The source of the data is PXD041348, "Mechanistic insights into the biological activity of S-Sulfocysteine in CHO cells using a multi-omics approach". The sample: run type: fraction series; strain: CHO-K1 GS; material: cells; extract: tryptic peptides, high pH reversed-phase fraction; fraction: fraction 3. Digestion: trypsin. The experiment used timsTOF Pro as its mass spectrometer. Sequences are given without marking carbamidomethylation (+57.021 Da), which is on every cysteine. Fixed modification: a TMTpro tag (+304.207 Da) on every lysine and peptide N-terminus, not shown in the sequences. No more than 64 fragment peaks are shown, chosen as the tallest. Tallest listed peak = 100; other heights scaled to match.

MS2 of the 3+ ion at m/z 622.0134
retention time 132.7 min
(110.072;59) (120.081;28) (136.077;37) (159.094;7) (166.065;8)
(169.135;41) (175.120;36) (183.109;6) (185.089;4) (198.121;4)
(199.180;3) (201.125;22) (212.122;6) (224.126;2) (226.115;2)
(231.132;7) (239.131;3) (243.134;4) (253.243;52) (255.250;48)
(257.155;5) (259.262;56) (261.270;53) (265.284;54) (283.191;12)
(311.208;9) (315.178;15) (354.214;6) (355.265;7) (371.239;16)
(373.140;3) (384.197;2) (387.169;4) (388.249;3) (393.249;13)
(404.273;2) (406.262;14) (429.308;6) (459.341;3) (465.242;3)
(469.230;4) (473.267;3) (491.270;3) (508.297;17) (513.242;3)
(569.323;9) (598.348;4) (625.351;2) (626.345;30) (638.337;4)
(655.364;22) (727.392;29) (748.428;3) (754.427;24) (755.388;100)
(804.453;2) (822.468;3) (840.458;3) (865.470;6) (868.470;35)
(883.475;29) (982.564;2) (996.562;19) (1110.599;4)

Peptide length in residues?
A total of 13 residues.

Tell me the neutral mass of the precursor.
By the relation M = (m/z − 1.00728) × 3, M is 1863.018 Da.

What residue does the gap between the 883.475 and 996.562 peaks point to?
They sit 113.087 apart, and that matches leucine or isoleucine (L/I) (residue mass 113.084).

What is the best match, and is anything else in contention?
TYGEILEVFHPVR - confident, 99%

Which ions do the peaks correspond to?
- y1, 175.120
- y3, 371.239
- y4, 508.297
- y5, 655.364
- y6, 754.427
- y7, 883.475
- y8, 996.562
- b1, 406.262
- b2, 569.323
- b3, 626.345
- b4, 755.388
- b5, 868.470
- b7, 1110.599
- y3-NH3, 354.214
- y4-NH3, 491.270
- y5-NH3, 638.337
- y7-H2O, 865.470
- a3, 598.348
- a4, 727.392
- internal-EI, 243.134
- internal-EVFH, 513.242
- H immonium, 110.072
- F immonium, 120.081
- Y immonium, 136.077